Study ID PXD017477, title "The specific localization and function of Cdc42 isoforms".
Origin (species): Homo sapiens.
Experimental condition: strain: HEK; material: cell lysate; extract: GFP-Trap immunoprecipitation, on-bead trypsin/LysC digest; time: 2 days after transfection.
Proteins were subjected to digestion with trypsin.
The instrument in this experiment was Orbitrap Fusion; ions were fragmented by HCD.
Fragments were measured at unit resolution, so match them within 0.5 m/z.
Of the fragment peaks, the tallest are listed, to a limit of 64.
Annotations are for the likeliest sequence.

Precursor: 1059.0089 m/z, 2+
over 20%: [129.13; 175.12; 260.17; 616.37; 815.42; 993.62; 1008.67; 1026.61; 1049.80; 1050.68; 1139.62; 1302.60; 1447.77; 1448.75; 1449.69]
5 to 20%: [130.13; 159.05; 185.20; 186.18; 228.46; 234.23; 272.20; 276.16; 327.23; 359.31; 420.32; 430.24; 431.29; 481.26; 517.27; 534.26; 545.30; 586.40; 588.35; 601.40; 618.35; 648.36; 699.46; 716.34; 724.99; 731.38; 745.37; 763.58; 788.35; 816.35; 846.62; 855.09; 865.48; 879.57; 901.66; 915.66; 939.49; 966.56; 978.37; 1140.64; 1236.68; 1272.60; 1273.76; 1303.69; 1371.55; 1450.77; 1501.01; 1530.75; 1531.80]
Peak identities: 129.13 is y1-H2O, 234.23 is y2, 260.17 is a2, 327.23 is b3-H2O, 420.32 is y3, 431.29 is a5, 517.27 is y4-NH3, 534.26 is y4, 618.35 is b12++, 648.36 is y5, 699.46 is b7-NH3, 716.34 is b7, 815.42 is b8, 865.48 is y7-NH3, 915.66 is y17++, 939.49 is y8, 978.37 is b9, 1026.61 is y9, 1139.62 is y10, 1140.64 is y10 M+1, 1302.60 is y11, 1303.69 is y11 M+1, 1530.75 is y13, 1531.80 is y13 M+1
Possible identities:
#1 WTGGGKEVYLSGSFNNWSK 0.99
Modified residues: none
Precursor mass error: +0.9 ppm
Cleavages seen: 12 of 18
Residues whose order the peaks leave open: W1-T2, G3-K6, S13-F14, S18-K19